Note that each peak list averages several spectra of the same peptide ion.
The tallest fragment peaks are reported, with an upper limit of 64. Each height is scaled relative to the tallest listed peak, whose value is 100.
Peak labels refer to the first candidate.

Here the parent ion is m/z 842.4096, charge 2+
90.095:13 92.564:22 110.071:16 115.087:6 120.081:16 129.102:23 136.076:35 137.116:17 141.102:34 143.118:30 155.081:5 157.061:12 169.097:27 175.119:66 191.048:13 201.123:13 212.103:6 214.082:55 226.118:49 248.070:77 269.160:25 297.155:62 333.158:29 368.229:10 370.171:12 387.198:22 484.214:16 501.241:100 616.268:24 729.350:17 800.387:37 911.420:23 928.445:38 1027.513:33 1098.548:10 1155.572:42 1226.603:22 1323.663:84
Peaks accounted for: y1 +R = 175.12; y3 +PD = 387.20; y4 +N = 501.24; y5 +D = 616.27; y6 +I = 729.35; y7 +A = 800.39; y8 +Q = 928.45; y9 +V = 1027.51; y10 +A = 1098.55; y11 +G = 1155.57; y12 +A = 1226.60; y13 +P = 1323.66; b2 +SC = 191.05; b3 +G = 248.07; y3-NH3 = 370.17; y4-NH3 = 484.21; y8-NH3 = 911.42; int(PA-CO) = 141.10; int(PA) = 169.10; int(NP) = 212.10; int(PAG) = 226.12; int(PAGA) = 297.16
Likeliest peptide: SCGLPAGAVQAIDNPDR, 99%
Modifications: none
Elemental formula: C69H114N22O25S
Calculated monoisotopic mass: 1682.8046 Da
Matched intensity: 71%
Order not fixed by the main ion series: S1-C2, P15-D16

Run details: The sample material stems from Escherichia coli. Fragmentation: HCD.